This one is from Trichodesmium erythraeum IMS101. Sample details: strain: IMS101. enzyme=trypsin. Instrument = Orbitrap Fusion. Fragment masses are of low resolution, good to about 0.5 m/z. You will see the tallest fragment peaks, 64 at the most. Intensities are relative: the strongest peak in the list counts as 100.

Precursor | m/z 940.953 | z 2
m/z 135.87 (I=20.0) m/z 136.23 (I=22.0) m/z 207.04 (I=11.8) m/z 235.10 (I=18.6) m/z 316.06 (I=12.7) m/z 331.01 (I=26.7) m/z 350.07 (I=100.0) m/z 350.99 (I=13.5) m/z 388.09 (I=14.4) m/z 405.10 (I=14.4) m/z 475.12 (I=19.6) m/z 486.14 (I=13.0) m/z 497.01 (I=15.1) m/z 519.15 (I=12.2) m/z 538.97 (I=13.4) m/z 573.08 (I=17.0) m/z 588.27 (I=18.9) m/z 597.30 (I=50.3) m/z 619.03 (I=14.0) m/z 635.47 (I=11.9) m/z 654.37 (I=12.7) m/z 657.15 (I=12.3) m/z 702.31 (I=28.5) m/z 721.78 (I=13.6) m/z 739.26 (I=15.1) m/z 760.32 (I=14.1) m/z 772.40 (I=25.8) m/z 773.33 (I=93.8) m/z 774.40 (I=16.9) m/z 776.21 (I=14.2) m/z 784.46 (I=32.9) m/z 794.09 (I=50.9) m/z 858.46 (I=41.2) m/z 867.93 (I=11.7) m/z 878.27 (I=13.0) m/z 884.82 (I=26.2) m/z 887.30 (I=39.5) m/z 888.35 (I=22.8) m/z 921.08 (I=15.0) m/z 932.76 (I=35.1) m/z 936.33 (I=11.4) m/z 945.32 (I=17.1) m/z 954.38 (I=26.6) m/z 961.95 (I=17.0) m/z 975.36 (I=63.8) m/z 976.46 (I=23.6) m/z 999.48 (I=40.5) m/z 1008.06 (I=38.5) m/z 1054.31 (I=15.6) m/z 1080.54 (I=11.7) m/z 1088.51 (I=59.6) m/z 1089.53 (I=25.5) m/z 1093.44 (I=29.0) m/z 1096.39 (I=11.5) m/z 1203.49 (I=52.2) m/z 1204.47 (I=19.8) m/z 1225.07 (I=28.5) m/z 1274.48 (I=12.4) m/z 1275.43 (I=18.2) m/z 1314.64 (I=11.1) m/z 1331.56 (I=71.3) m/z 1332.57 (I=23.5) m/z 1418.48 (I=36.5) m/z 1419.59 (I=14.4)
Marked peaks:
- a2+, 207.04
- b2+, 235.10
- b3+, 350.07
- b3+ isotope, 350.99
- y3+, 388.09
- y4+, 475.12
- y5+, 588.27
- y6+, 702.31
- y7+, 773.33
- y7+ isotope, 774.40
- y8+ or b9-H2O+, 888.35
- p-NH3++, 932.76
- y9+, 975.36
- y9+ isotope, 976.46
- y10+, 1088.51
- y10+ isotope, 1089.53
- y11+, 1203.49
- y11+ isotope, 1204.47
- y12+, 1274.48
- b13-H2O+, 1275.43
- y13+, 1331.56
- y13+ isotope, 1332.57
- y14+, 1418.48
- y14+ isotope, 1419.59
ID: YADLSGADLSDANLSNVR (confidence 99%)
Mods: none
Elemental formula: C78H125N23O31
Calculated mass: 1879.8912 Da
Cleavages seen: 13 of 17
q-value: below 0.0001
Organism: Trichodesmium erythraeum
Neutral mass: 1879.891 Da
Residues the ladder does not order: Y1-A2, S10-D11, N16-R18